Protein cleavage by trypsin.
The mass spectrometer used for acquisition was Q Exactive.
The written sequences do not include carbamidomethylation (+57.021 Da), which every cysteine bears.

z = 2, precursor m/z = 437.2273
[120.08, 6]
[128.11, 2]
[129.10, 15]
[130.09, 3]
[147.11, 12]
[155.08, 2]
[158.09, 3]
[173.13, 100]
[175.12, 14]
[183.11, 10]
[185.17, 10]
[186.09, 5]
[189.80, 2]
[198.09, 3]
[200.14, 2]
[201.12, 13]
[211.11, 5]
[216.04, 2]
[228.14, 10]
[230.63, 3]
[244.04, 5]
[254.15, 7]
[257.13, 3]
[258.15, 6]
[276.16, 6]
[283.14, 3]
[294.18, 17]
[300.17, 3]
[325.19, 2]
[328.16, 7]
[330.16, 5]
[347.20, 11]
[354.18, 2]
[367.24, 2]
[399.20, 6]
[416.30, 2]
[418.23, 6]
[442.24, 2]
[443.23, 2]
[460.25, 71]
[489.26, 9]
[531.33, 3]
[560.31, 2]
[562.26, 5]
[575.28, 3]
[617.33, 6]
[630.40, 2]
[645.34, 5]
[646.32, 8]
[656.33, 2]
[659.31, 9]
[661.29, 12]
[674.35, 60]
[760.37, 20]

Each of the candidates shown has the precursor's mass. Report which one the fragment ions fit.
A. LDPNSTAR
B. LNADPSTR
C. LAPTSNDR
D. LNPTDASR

LNADPSTR, option B. For the b and y ions, the match counts are 3 for A, 7 for B, 2 for C and 5 for D.

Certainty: very high, 99%
Ions assigned:
175.12 y1
460.25 y4
230.63 y4^2+
575.28 y5
646.32 y6
760.37 y7
228.14 b2
158.09 y1-NH3
442.24 y4-H2O
443.23 y4-NH3
211.11 b2-NH3
200.14 a2